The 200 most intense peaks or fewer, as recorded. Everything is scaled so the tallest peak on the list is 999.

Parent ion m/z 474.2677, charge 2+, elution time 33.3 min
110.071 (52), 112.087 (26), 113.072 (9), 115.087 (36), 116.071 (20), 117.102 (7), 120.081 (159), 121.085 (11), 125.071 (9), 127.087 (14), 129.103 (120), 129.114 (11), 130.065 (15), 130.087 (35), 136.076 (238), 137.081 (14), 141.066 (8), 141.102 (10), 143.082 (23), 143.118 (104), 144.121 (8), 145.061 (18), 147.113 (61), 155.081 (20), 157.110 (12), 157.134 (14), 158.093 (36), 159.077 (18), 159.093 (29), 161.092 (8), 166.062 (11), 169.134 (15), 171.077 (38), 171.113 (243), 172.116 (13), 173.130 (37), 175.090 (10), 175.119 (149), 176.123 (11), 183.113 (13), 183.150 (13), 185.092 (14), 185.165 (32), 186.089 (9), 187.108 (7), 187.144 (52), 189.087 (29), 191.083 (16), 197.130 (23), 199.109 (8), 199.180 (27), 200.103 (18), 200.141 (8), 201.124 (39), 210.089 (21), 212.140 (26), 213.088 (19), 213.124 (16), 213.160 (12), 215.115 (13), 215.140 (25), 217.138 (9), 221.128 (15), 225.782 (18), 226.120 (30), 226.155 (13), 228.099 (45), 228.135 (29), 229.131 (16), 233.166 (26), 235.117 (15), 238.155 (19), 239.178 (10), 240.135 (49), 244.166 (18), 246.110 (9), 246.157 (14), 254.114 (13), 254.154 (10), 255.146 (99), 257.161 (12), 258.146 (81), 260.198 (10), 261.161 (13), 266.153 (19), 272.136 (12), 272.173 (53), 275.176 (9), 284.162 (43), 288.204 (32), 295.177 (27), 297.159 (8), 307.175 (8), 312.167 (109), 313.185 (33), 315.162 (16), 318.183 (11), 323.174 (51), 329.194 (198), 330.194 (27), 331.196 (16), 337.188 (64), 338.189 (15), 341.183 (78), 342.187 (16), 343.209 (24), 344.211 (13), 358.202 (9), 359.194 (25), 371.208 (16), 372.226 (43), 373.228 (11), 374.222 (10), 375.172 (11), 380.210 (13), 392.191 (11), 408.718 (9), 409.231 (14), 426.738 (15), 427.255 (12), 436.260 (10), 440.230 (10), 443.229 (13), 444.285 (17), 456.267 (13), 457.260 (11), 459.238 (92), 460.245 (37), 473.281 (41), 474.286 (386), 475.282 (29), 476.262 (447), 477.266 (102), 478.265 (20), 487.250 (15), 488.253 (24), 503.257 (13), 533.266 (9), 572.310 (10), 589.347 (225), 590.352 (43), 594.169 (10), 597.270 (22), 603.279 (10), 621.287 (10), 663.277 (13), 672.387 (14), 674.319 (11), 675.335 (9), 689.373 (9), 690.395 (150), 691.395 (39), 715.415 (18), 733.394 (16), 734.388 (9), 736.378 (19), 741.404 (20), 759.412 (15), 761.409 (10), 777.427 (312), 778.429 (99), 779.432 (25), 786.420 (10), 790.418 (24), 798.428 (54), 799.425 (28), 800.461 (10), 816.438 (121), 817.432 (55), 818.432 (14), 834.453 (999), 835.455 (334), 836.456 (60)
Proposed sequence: IGSTIFGPR
Confidence: 99%
Precursor mass error: -2.9 ppm; Bonds covered: 8 of 8; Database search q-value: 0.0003; Measured neutral mass: 946.521 Da
Annotated peaks: 112.087 imm(R-NH3), 120.081 imm(F), 121.085 imm(F) 13C, 127.087 GP-CO internal, 129.114 imm(R), 143.118 a2, 144.121 a2 13C, 145.061 GS internal, 155.081 GP internal, 157.110 y1-H2O, 158.093 y1-NH3, 161.092 ST-CO internal, 171.077 ST-H2O internal, 171.113 b2, 172.116 b2 13C, 175.119 y1, 176.123 y1 13C, 187.144 TI-CO internal, 189.087 ST internal, 197.130 TI-H2O internal, 215.140 TI internal, 228.099 GST-H2O internal, 233.166 IF-CO internal, 240.135 b3-H2O, 246.110 GST internal, 255.146 y2-NH3, 258.146 b3, 261.161 IF internal, 272.173 y2, 295.177 y5 2+, 312.167 y3-NH3, 318.183 IFG internal, 329.194 y3, 330.194 y3 13C, 331.196 a4, 337.188 y6-NH3 2+, 341.183 b4-H2O, 342.187 b4-H2O 13C, 359.194 b4, 380.210 y7-H2O 2+, 459.238 y4-NH3, 460.245 y4-NH3 13C, 476.262 y4, 477.266 y4 13C, 478.265 y4 13C2, 589.347 y5, 590.352 y5 13C, 672.387 y6-H2O, 690.395 y6, 691.395 y6 13C, 759.412 y7-H2O, 777.427 y7, 778.429 y7 13C, 779.432 y7 13C2, 816.438 y8-H2O, 834.453 y8, 835.455 y8 13C, 836.456 y8 13C2

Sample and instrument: Digested with trypsin. Peptide fragmentation: HCD.